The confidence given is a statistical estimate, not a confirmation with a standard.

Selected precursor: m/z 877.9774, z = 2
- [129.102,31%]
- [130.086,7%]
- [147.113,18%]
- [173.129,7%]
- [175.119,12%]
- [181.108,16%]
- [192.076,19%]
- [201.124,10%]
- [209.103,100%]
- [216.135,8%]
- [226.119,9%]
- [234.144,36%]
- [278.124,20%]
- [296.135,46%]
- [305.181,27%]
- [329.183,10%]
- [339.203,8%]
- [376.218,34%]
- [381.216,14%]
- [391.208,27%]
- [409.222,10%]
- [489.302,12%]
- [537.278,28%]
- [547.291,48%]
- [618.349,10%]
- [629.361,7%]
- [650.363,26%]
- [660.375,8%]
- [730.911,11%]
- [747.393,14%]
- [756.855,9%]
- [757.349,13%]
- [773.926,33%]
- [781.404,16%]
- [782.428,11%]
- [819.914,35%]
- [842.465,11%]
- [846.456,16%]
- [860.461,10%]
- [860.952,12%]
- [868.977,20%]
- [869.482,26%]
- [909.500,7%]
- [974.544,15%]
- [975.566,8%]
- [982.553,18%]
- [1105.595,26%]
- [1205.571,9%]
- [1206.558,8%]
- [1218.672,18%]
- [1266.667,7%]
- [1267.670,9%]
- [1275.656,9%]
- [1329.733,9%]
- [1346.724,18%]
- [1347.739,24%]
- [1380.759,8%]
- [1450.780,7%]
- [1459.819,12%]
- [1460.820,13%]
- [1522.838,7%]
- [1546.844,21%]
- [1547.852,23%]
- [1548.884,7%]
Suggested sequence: AHSIQIMKVEEIAASK, probability 0.99
Modifications: none
Molecular formula: C76H131N21O24S
Calculated mass: 1753.9397 Da
Precursor error: +0.3 ppm
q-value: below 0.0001
Source protein: Large ribosomal subunit protein eL20 (RPL18A, Q02543)
Location: 121-136
Taxon: Homo sapiens
Stretches of unproven order: none
What each peak is: 129.10 y1-18, 130.09 y1-17, 147.11 y1, 173.13 internal-SI-28, 181.11 a2, 201.12 internal-SI, 209.10 b2, 216.14 y2-18, 234.14 y2, 278.12 b3-18, 296.14 b3, 305.18 y3, 329.18 internal-SIQ, 376.22 y4, 391.21 b4-18, 409.22 b4, 489.30 y5, 537.28 b5, 618.35 y6, 650.36 b6, 747.39 y7, 773.93 y14^2+, 781.40 b7, 842.47 y15^2+, 846.46 y8, 868.98 parent-18^2+, 869.48 parent-18^2+ M+1, 909.50 b8, 974.54 y9, 1105.60 y10, 1218.67 y11, 1266.67 b11, 1267.67 b11 M+1, 1329.73 y12-17, 1346.72 y12, 1347.74 y12 M+1, 1450.78 b13, 1459.82 y13, 1460.82 y13 M+1, 1546.84 y14, 1547.85 y14 M+1

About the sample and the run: Organisms in this study: Homo sapiens and Mus musculus. The peptides result from digestion with trypsin. Instrument for these spectra: Q Exactive.